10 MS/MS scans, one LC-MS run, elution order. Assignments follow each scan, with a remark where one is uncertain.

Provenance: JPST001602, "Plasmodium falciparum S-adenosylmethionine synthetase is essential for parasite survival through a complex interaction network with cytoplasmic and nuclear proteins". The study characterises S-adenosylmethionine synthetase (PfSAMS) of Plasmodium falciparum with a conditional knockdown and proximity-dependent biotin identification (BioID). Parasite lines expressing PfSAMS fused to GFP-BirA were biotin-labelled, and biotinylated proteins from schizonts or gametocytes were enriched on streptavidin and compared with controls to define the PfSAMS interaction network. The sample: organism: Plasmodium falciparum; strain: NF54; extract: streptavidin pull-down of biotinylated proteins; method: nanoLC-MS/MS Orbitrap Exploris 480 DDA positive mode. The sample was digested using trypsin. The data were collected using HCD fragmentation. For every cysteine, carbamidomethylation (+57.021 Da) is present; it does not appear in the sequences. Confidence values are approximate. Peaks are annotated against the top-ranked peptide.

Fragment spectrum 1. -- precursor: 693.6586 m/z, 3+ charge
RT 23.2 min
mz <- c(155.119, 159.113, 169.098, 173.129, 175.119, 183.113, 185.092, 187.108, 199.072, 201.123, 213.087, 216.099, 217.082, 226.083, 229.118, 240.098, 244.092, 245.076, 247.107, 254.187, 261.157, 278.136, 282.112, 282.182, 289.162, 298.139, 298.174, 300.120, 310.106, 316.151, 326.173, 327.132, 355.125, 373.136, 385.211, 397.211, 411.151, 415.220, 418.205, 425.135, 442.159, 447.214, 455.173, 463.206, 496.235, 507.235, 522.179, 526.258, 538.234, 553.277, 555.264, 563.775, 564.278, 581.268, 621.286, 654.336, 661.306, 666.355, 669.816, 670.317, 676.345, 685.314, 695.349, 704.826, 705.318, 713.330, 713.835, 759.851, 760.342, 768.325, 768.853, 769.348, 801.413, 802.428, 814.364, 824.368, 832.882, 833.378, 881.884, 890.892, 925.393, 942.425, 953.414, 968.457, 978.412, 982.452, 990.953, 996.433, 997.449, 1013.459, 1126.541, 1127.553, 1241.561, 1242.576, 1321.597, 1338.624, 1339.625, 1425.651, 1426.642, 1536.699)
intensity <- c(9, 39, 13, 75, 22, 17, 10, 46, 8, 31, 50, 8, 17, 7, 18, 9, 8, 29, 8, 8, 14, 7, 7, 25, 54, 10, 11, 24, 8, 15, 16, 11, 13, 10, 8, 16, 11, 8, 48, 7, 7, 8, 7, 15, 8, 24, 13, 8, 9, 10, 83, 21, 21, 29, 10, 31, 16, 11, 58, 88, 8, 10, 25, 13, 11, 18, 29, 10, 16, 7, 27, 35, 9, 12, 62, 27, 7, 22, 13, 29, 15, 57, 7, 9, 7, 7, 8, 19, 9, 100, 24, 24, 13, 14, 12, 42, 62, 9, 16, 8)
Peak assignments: 175.119 -> y1 +R, 289.162 -> y2 +N, 418.205 -> y3 +E, 555.264 -> y4 +H, 278.136 -> y4(2+), 654.336 -> y5 +V, 814.364 -> y6 +C, 942.425 -> y7 +Q, 1013.459 -> y8 +A, 507.235 -> y8(2+), 1126.541 -> y9 +I, 563.775 -> y9(2+), 1241.561 -> y10 +D, 621.286 -> y10(2+), 1338.624 -> y11 +P, 669.816 -> y11(2+), 713.330 -> y12(2+) +S, 832.882 -> y14(2+) +E[Dehydrated]Q, 187.108 -> b2 +VS, 415.220 -> b4 +ID, 526.258 -> b5 +E[Dehydrated], 953.414 -> b9, 538.234 -> y4-NH3, 925.393 -> y7-NH3, 463.206 -> y7-NH3(2+), 996.433 -> y8-NH3, 1321.597 -> y11-NH3, 661.306 -> y11-NH3(2+), 704.826 -> y12-NH3(2+), 1536.699 -> y13-NH3, 768.853 -> y13-NH3(2+), 824.368 -> y14-NH3(2+), 881.884 -> y15-NH3(2+), 169.098 -> b2-H2O, 282.182 -> b3-H2O, 397.211 -> b4-H2O, 159.113 -> a2, 173.129 -> internal SI-CO, 183.113 -> internal SI-H2O, 185.092 -> internal SP, 201.123 -> internal SI, 213.087 -> internal PD, 216.099 -> internal QS, 226.083 -> internal EN-H2O, 229.118 -> internal ID, 240.098 -> internal E[Dehydrated]Q, 244.092 -> internal EN, 298.139 -> internal SID-H2O, 300.120 -> internal SPD, 316.151 -> internal SID, 326.173 -> internal PDI, 327.132 -> internal E[Dehydrated]QS, 355.125 -> internal DE[Dehydrated]Q, 442.159 -> internal DE[Dehydrated]QS, 564.278 -> y9(2+) iso1, 670.317 -> y11(2+) iso1, 713.835 -> y12(2+) iso1, 769.348 -> y13-NH3(2+) iso1, 1127.553 -> y9 iso1, 1339.625 -> y11 iso1
Peptide call: VSIDE[Dehydrated]QSPDIAQCVHENR
Estimated probability: 75%
Alternatives: VSID[Dehydrated]EQSPDIAQCVHENR (prob. 15%); another sequence or form (prob. 10%)
The site of the modification is ambiguous.

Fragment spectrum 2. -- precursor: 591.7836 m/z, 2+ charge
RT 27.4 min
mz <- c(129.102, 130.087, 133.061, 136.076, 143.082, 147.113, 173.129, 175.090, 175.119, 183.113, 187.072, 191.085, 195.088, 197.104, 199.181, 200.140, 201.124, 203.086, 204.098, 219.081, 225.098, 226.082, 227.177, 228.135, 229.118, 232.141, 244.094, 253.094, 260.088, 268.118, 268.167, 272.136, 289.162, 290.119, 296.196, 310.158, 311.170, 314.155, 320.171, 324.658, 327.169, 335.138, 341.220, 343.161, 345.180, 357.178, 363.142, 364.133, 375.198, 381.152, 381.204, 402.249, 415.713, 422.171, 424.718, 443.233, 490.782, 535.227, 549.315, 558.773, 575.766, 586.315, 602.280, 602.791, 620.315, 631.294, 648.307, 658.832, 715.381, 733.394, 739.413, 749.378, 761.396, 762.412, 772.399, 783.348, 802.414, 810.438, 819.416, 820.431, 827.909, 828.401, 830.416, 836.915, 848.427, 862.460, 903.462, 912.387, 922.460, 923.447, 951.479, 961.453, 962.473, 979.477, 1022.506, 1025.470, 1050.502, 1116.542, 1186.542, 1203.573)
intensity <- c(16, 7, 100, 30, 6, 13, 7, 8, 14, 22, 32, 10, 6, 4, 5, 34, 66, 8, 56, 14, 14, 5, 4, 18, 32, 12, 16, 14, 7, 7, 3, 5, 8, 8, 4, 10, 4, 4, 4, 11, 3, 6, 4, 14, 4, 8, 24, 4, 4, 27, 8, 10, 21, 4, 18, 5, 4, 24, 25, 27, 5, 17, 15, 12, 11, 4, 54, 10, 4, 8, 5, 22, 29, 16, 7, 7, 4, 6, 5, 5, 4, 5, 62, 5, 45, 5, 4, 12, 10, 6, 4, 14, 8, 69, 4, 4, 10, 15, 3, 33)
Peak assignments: 133.061 -> y1 +N, 204.098 -> y2 +A, 335.138 -> y3 +M, 422.171 -> y4 +S, 802.414 -> y8, 253.094 -> b2 +HD, 381.152 -> b3 +Q, 535.227 -> b5 +PG, 268.118 -> b5(2+), 648.307 -> b6 +L, 324.658 -> b6(2+), 761.396 -> b7 +L, 381.204 -> b7(2+), 848.427 -> b8 +S, 424.718 -> b8(2+), 979.477 -> b9 +M, 1050.502 -> b10 +A, 187.072 -> y2-NH3, 363.142 -> b3-H2O, 830.416 -> b8-H2O, 415.713 -> b8-H2O(2+), 961.453 -> b9-H2O, 225.098 -> a2, 620.315 -> a6, 820.431 -> a8, 951.479 -> a9, 1022.506 -> a10, 173.129 -> internal LS-CO, 175.090 -> internal MA-CO, 183.113 -> internal LS-H2O, 191.085 -> internal SM-CO, 199.181 -> internal LL-CO, 201.124 -> internal LS, 203.086 -> internal MA, 219.081 -> internal SM, 227.177 -> internal LL, 244.094 -> internal DQ, 268.167 -> internal PGL, 290.119 -> internal SMA
Peptide call: HDQPGLLSMAN
Estimated probability: 99%
Alternatives: none
Calculated monoisotopic mass: 1181.5499 Da
Order taken from the database: H1-D2, P4-G5

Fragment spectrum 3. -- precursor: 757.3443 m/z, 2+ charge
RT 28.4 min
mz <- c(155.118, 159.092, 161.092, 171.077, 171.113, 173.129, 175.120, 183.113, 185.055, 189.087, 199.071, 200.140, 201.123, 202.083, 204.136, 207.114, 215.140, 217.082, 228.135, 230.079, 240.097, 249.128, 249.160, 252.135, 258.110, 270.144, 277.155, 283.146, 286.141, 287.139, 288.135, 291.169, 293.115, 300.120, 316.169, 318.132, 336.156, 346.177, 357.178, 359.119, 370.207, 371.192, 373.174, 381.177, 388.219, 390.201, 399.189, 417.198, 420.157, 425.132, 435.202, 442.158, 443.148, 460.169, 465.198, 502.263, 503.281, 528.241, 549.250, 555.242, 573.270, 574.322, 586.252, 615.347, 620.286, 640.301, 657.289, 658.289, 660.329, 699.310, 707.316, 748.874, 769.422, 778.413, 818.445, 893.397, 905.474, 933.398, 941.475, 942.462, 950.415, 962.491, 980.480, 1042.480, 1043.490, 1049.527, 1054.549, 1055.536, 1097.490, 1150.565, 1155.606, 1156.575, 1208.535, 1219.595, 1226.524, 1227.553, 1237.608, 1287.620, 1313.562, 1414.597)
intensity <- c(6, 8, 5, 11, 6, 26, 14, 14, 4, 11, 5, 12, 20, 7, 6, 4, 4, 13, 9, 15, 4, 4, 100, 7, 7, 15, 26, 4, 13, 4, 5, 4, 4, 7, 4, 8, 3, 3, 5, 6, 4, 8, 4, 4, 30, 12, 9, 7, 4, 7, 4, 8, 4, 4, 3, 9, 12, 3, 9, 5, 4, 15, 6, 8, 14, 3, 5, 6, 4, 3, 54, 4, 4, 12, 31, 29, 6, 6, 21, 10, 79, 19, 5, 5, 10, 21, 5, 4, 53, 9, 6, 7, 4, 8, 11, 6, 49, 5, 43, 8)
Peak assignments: 175.120 -> y1 +R, 435.202 -> y3 +ME, 549.250 -> y4 +N, 620.286 -> y5 +A, 707.316 -> y6 +S, 893.397 -> y7 +W, 950.415 -> y8 +G, 1097.490 -> y9 +F, 1226.524 -> y10 +E, 1313.562 -> y11 +S, 657.289 -> y11(2+), 1414.597 -> y12 +T, 201.123 -> b2 +VT, 417.198 -> b4 +SE, 287.139 -> y2-NH3, 933.398 -> y8-NH3, 1208.535 -> y10-H2O, 183.113 -> b2-H2O, 270.144 -> b3-H2O, 399.189 -> b4-H2O, 173.129 -> a2, 300.120 -> internal TSE-H2O, 318.132 -> internal TSE, 465.198 -> internal TSEF, 159.092 -> imm(W)
Peptide call: VTSEFGWSANMER
Estimated probability: 99%
Alternatives: none
Calculated monoisotopic mass: 1512.6667 Da
Order taken from the database: M11-E12

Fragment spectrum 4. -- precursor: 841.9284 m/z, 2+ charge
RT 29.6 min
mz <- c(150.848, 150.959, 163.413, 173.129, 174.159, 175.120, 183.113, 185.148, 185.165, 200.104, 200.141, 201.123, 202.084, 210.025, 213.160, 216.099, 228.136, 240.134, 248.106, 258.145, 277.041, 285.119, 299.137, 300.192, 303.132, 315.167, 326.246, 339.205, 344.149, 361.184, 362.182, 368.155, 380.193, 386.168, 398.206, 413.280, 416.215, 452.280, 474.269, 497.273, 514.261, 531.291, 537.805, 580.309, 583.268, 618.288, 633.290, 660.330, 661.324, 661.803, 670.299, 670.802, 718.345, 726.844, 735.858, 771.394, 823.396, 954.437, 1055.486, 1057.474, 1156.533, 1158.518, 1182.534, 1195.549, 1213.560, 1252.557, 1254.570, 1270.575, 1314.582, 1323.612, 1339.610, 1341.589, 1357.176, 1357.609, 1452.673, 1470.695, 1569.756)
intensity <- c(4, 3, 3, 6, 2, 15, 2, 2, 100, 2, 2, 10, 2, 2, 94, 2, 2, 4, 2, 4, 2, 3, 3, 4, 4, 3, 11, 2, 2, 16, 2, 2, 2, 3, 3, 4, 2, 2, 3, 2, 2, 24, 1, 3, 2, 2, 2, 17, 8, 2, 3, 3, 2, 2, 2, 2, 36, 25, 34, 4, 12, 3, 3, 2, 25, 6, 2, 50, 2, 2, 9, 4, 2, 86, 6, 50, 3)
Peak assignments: 175.120 -> y1 +R, 361.184 -> y3 +GE, 474.269 -> y4 +I, 531.291 -> y5 +G, 660.330 -> y6 +E, 823.396 -> y7 +Y, 954.437 -> y8 +M, 1055.486 -> y9 +T, 1156.533 -> y10 +T, 1213.560 -> y11 +G, 1270.575 -> y12 +G, 1357.609 -> y13 +S, 1470.695 -> y14 +L, 735.858 -> y14(2+), 1569.756 -> y15 +V, 213.160 -> b2 +IV, 326.246 -> b3 +L, 413.280 -> b4 +S, 514.261 -> y5-NH3, 1195.549 -> y11-H2O, 1252.557 -> y12-H2O, 1339.610 -> y13-H2O, 670.299 -> y13-H2O(2+), 670.802 -> y13-NH3(2+), 1452.673 -> y14-H2O, 726.844 -> y14-H2O(2+), 185.165 -> a2, 173.129 -> internal LS-CO, 183.113 -> internal LS-H2O, 201.123 -> internal LS, 202.084 -> internal SGG, 216.099 -> internal GGT, 228.136 -> internal GIG, 240.134 -> internal LSG-H2O, 258.145 -> internal LSG, 300.192 -> internal VLS, 303.132 -> internal SGGT, 315.167 -> internal LSGG
Peptide call: IVLSGGTTMYEGIGER
Estimated probability: 99%
Alternatives: none
Calculated monoisotopic mass: 1681.8345 Da
Order taken from the database: G14-E15

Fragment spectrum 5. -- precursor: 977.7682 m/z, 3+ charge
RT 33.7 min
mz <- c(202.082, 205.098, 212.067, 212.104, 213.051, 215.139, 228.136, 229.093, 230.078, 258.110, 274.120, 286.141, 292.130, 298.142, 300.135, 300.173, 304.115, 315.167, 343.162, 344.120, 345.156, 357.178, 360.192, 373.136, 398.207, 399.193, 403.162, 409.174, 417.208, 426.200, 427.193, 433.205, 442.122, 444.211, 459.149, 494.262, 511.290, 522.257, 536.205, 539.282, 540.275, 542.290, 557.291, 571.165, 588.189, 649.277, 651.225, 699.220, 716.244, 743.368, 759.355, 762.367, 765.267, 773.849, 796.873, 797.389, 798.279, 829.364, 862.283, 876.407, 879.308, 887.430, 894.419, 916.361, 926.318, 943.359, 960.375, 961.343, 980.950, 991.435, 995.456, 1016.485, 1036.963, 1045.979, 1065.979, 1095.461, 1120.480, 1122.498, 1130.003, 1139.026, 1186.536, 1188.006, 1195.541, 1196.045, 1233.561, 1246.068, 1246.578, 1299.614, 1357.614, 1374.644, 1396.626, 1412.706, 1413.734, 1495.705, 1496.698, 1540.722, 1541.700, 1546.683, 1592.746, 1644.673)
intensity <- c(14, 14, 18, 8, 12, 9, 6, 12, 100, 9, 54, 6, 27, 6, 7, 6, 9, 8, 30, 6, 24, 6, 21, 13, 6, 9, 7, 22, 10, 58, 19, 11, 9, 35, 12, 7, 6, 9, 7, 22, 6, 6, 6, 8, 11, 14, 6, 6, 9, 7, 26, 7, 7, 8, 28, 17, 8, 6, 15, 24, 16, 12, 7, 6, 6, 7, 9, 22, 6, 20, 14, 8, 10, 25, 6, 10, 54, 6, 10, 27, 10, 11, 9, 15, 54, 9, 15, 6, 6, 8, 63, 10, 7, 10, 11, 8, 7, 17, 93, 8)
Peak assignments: 1644.673 -> y14, 1188.006 -> y20(2+), 230.078 -> b2 +DN, 343.162 -> b3 +L, 444.211 -> b4 +T, 557.291 -> b5 +L, 743.368 -> b6 +W, 759.355 -> y7-H3PO4, 1016.485 -> y9-H3PO4, 1246.578 -> y11-H3PO4, 1374.644 -> y12-H3PO4, 1546.683 -> y14-H3PO4, 773.849 -> y14-H3PO4(2+), 894.419 -> y16-H3PO4(2+), 995.456 -> y18-H3PO4(2+), 1045.979 -> y19-H3PO4(2+), 1139.026 -> y20-H3PO4(2+), 1195.541 -> y21-H3PO4(2+), 1246.068 -> y22-H3PO4(2+), 212.067 -> b2-H2O, 213.051 -> b2-NH3, 426.200 -> b4-H2O, 539.282 -> b5-H2O, 540.275 -> b5-NH3, 202.082 -> a2, 315.167 -> a3, 304.115 -> internal TSD, 357.178 -> internal DLQ, 1196.045 -> y21-H3PO4(2+) iso1
Peptide call: DNLTLWTSDLQGDQTEEKS[Phospho]KDEGLE
Estimated probability: 90%
Alternatives: none
Calculated monoisotopic mass: 2930.2706 Da
Order taken from the database: D1-N2, T7-Q11, G12-E25

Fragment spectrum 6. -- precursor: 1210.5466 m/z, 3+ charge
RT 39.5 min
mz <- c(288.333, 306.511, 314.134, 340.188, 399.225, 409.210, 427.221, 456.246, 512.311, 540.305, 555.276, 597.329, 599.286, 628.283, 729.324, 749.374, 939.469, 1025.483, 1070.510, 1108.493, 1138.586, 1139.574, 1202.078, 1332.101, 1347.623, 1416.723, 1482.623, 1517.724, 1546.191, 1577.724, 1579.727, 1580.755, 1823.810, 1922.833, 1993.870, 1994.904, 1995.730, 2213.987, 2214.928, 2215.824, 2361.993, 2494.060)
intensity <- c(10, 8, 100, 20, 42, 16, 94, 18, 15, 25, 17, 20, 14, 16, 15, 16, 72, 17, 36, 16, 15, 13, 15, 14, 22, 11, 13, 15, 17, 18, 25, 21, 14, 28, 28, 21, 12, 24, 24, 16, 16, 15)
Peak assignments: 628.283 -> y5, 729.324 -> y6 +T, 939.469 -> y8 +PL, 1070.510 -> y9 +M, 1347.623 -> y11 +NY, 1577.724 -> y13 +TE, 1922.833 -> y16 +TDE, 1993.870 -> y17 +A, 2213.987 -> y19 +GY, 314.134 -> b3 +SPE, 427.221 -> b4 +L, 540.305 -> b5 +I, 597.329 -> b6 +G, 1025.483 -> b11, 1138.586 -> b12 +I, 409.210 -> b4-H2O, 399.225 -> a4, 512.311 -> a5, 340.188 -> internal PEL, 749.374 -> internal PLTHHY
Peptide call: SPELIGAGDQGIMFGYATDETENYMPLTHHYAT
Estimated probability: 90%
Alternatives: none
Calculated monoisotopic mass: 3628.6127 Da
Order taken from the database: S1-E3, A7-G11, M13-F14, G15-Y16, T18-E20, T21-E22, N23-Y24, P26-L27, H29-T33

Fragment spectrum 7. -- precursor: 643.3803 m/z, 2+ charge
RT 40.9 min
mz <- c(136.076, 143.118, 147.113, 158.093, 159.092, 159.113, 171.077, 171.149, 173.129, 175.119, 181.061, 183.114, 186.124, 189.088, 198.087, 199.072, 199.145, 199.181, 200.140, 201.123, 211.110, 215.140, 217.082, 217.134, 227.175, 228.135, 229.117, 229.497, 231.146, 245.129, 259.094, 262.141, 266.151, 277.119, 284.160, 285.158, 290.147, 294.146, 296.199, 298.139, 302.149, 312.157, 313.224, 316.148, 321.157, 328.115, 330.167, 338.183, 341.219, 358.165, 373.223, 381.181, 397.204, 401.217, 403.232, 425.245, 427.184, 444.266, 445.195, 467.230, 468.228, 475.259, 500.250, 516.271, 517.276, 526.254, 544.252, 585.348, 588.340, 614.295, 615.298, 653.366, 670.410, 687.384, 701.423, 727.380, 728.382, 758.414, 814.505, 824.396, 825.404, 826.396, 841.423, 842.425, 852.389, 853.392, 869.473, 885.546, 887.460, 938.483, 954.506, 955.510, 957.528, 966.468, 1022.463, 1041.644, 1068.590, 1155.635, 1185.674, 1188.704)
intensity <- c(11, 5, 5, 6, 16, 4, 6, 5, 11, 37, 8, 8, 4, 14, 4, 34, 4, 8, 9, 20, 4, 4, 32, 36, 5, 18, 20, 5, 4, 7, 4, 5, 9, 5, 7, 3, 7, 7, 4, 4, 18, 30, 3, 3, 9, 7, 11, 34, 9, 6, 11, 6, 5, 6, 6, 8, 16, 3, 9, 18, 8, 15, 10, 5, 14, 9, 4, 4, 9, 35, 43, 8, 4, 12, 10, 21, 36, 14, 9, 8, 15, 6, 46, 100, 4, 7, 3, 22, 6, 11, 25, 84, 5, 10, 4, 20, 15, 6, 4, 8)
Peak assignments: 147.113 -> y1 +K, 262.141 -> y2 +D, 475.259 -> y5 +GGV, 588.340 -> y6 +I, 701.423 -> y7 +L, 814.505 -> y8 +L, 885.546 -> y9 +A, 1041.644 -> y11 +GV, 1188.704 -> y12 +F, 245.129 -> b2 +PF, 302.149 -> b3 +G, 401.217 -> b4 +V, 585.348 -> b6 +AL, 217.134 -> a2, 373.223 -> a4
Peptide call: PFGVALLIGGVDK
Estimated probability: 90%
Alternatives: none
Calculated monoisotopic mass: 1284.7442 Da
Order taken from the database: G9-V11

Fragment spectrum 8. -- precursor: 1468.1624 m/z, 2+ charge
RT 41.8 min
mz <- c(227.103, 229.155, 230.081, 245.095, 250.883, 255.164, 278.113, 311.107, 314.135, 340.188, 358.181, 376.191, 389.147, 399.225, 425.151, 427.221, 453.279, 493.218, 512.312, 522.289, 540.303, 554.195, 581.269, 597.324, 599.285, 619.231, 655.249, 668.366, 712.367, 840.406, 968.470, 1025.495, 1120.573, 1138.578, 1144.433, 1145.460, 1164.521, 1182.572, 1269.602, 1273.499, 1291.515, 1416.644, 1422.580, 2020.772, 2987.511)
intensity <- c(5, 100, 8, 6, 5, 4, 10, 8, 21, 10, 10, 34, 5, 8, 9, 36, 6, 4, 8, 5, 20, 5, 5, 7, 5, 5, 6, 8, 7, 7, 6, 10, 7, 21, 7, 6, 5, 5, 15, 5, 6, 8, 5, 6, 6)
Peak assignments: 229.155 -> y2 +PL, 376.191 -> y3 +M[Oxidation], 314.135 -> b3 +SPE, 427.221 -> b4 +L, 540.303 -> b5 +I, 597.324 -> b6 +G, 668.366 -> b7 +A, 840.406 -> b9 +GD, 968.470 -> b10 +Q, 1025.495 -> b11 +G, 1138.578 -> b12 +I, 358.181 -> y3-H2O, 522.289 -> b5-H2O, 1120.573 -> b12-H2O, 399.225 -> a4, 512.312 -> a5, 227.103 -> internal PE, 245.095 -> internal M[Oxidation]P, 278.113 -> internal NY, 311.107 -> internal YM[Oxidation], 340.188 -> internal PEL, 425.151 -> internal NYM[Oxidation], 554.195 -> internal ENYM[Oxidation]
Peptide call: SPELIGAGDQGIMFGYATDETENYM[Oxidation]PL
Estimated probability: 90%
Alternatives: none
Calculated monoisotopic mass: 2934.2939 Da
Order taken from the database: S1-E3, G8-D9, M13-Y24, P26-L27

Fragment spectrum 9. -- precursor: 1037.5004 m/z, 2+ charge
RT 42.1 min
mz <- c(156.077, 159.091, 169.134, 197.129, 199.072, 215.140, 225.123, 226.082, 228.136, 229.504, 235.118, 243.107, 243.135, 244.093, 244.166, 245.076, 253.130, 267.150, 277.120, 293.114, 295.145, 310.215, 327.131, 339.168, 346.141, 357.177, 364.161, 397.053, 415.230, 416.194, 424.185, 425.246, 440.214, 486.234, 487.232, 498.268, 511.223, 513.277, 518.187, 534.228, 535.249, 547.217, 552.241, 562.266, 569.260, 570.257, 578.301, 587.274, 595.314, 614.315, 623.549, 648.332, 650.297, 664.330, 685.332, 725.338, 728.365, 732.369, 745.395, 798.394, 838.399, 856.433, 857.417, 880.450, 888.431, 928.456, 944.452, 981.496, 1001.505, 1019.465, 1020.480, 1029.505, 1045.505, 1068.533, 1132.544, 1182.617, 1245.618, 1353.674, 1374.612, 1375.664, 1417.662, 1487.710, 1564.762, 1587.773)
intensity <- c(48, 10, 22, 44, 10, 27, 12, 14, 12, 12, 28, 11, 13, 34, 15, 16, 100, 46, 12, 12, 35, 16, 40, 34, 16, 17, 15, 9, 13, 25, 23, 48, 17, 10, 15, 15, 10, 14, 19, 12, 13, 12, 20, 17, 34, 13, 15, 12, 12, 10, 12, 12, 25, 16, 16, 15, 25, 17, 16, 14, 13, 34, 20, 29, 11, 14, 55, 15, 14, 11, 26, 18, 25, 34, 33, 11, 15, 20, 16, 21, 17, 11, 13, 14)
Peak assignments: 156.077 -> y1 +H, 253.130 -> y2 +P, 416.194 -> y3 +Y, 487.232 -> y4 +A, 650.297 -> y5 +Y, 1487.710 -> y12, 243.135 -> b2 +EL, 357.177 -> b3 +N, 587.274 -> b5 +ET, 888.431 -> b8 +IST, 1587.773 -> b13, 235.118 -> y2-H2O, 225.123 -> b2-H2O, 339.168 -> b3-H2O, 569.260 -> b5-H2O, 215.140 -> a2, 424.185 -> internal FEF
Peptide call: ELNETISTFEFIYAYPH
Estimated probability: 99%
Alternatives: none
Calculated monoisotopic mass: 2072.9731 Da
Order taken from the database: E1-L2, E4-T5, I6-T8, F9-I12

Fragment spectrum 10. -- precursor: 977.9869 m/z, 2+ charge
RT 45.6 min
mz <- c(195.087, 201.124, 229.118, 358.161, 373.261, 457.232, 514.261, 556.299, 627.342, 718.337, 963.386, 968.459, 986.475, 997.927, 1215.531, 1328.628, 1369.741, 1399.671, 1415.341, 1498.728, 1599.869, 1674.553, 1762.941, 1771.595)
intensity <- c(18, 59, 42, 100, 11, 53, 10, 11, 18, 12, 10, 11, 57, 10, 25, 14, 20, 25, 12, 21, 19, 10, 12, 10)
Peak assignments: 986.475 -> y8, 1215.531 -> y10 +ND, 1328.628 -> y11 +I, 1399.671 -> y12 +A, 1498.728 -> y13 +V, 229.118 -> b2 +DI, 358.161 -> b3 +E, 457.232 -> b4 +V, 556.299 -> b5 +V, 627.342 -> b6 +A, 968.459 -> y8-H2O, 201.124 -> a2
Peptide call: DIEVVAINDPFMDLNHL
Estimated probability: 90%
Alternatives: none
Calculated monoisotopic mass: 1953.9506 Da
Order taken from the database: D1-I2, N8-D9, P10-L17